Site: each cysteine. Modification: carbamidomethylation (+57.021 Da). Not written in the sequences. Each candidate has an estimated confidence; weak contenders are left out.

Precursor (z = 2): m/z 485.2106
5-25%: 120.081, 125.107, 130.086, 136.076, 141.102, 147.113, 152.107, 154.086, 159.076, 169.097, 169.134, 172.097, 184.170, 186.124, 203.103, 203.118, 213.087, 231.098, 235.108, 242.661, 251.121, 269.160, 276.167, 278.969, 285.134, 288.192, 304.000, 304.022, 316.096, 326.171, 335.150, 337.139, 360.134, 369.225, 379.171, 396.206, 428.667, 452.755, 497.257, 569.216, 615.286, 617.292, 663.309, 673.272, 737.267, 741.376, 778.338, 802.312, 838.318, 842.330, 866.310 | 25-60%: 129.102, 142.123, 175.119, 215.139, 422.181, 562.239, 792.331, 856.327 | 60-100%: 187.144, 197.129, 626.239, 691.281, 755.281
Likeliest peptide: LTEGM(+15.99)SCR
ID confidence: firm, 99%
Molecular formula: C36H64N12O15S2
Calculated mass: 968.4056 Da
Bonds covered: 7 of 7
From protein: ATPase family AAA domain-containing protein 3C (ATAD3C, Q5T2N8)
Protein positions: 346-353
Residues whose order the peaks leave open: none
Annotated peaks: y(6)-64 = 691.281; y(6) = 755.281; y(5) = 626.239; a(2) = 187.144; b(2)-18 = 197.129; y(5)-64 = 562.239; y(7) = 856.327; b(2) = 215.139; y(7)-64 = 792.331; y(1) = 175.119; y(3) = 422.181; y(7)(2+) = 428.667; y(2) = 335.150; y(4) = 569.216; b(3)-18 = 326.171; y(6)-18 = 737.267; y(7)-18 = 838.318

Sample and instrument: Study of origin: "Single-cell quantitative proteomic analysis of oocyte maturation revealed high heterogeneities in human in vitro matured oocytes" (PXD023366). Organism of origin: Homo sapiens. Protein cleavage by trypsin. Instrument used: Q Exactive HF. Fragmentation used: HCD.